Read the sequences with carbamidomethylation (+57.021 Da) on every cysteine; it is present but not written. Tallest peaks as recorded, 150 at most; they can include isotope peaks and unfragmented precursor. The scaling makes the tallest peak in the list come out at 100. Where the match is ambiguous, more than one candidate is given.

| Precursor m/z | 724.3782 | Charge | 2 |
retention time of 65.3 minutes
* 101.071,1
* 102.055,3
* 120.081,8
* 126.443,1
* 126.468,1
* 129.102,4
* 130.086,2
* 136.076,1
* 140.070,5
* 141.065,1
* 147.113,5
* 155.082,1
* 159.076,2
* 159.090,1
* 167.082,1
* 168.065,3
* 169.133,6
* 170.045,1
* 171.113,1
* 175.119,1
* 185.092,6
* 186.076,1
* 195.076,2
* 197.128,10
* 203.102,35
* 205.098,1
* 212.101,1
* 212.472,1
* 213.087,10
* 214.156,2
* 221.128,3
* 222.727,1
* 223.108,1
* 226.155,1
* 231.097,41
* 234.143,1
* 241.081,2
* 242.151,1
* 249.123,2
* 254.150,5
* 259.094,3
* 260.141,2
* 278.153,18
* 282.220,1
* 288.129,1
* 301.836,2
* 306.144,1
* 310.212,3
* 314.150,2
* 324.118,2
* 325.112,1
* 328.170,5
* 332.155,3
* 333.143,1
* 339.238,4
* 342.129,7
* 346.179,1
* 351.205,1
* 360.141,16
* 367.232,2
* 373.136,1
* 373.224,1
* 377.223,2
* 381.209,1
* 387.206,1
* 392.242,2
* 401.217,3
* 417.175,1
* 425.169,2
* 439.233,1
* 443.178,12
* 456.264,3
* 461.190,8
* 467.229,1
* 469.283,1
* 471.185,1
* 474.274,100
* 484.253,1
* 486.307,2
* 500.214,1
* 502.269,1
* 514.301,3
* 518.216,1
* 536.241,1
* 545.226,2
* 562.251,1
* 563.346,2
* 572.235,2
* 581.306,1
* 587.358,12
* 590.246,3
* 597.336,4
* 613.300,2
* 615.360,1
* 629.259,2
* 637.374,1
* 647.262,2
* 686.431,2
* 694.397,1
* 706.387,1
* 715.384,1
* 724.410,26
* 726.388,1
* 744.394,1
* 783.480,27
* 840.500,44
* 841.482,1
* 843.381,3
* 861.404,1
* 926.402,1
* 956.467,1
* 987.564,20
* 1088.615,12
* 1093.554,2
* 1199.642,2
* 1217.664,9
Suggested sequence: TEETFGPVIPVMK [99%]
Modified residues: none
Molecular formula: C66H106N14O20S
Theoretical neutral mass: 1446.7429 Da
Precursor mass error: -0.7 ppm
Matched intensity: 79%
Protein match: aldehyde dehydrogenase (NAD(+)) (SMACR_03754, A0A8S8ZIJ7)
Location: 366-378
Protein's organism: Sordaria macrospora
Measured neutral mass: 1446.742 Da
Termini: one end was not made by the enzyme
Order not fixed by the main ion series: T1-E2
Ions assigned: 474.27 is y4, 840.50 is y8, 231.10 is b2, 203.10 is a2, 783.48 is y7, 987.56 is y9, 278.15 is y2, 360.14 is b3, 587.36 is y5, 1088.62 is y10, 443.18 is b4-H2O, 213.09 is b2-H2O, 197.13 is int PV, 1217.66 is y11, 120.08 is F immonium, 461.19 is b4, 342.13 is b3-H2O, 169.13 is int PV-CO, 147.11 is y1, 254.15 is int GPV, 328.17 is int PVM, 129.10 is y1-H2O, 843.38 is b8-H2O, 590.25 is b5-H2O, 456.26 is y4-H2O, 221.13 is int TF-CO, 259.09 is int EE, 310.21 is int PVI, 102.06 is E immonium, 401.22 is int FGPV, 249.12 is int TF, 130.09 is y1-NH3, 367.23 is int GPVI, 377.22 is y3, 260.14 is y2-H2O, 647.26 is b6-H2O, 686.43 is y6, 1199.64 is y11-H2O, 392.24 is y7(2+), 241.08 is int EE-H2O, 956.47 is b9-H2O, 861.40 is b8, 306.14 is int TFG, 637.37 is int PVIPVM, 715.38 is precursor-H2O(2+), 155.08 is int GP, 205.10 is int FG

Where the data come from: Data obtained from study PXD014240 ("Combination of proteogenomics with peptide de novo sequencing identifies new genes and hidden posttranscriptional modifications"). The sample derives from Sordaria macrospora. Recorded for this sample: strain: R19027 (wild type); genotype: wild type; genome: PRJNA391581; material: mycelium; time: 7 days; medium: BMM liquid medium; method: trypsin digestion, pH 8. Protease for the digest: trypsin.